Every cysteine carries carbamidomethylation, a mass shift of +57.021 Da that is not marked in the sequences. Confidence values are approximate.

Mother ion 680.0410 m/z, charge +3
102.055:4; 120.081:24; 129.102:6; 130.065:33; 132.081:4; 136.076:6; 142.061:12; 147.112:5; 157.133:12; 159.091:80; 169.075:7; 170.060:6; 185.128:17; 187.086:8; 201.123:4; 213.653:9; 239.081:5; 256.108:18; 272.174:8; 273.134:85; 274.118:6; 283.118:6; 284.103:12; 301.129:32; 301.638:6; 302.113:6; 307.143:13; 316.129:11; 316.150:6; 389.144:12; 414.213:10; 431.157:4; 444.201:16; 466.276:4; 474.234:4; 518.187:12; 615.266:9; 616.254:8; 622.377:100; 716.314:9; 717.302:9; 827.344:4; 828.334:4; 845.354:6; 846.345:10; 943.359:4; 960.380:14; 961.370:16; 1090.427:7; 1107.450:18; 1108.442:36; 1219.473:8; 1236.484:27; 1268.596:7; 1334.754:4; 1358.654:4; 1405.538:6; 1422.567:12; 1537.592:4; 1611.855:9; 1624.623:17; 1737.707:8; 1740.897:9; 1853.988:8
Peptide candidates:
1. IALENYITALQADPPRPR, probable, 90%
Mods: none
Chemical formula: C91H148N26O27
Calculated mass: 2037.1007 Da
Error: +0.2 ppm
Measured neutral mass: 2037.101 Da
Residues the ladder does not order: I1-A2, N5-Y6, I7-D13, P14-R16, P17-R18
Peaks accounted for:
imm(E) 102.055
imm(Y) 136.076
a(2) 157.133
b(2) 185.128
y(2) 272.174
y(5) 622.377
y(12) 1334.754
y(14) 1611.855
y(15) 1740.897
y(16) 1853.988

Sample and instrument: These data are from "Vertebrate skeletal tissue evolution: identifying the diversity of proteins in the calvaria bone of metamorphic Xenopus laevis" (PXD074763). The biological material was derived from Xenopus laevis. Recorded for this sample: material: calvaria bone (frontoparietal); time: stage NF60 (metamorphic tadpole). Proteins were cut into peptides with trypsin. Data acquired on Q Exactive HF-X. Where isotope peaks gave a fragment's charge, it was converted to its singly charged m/z.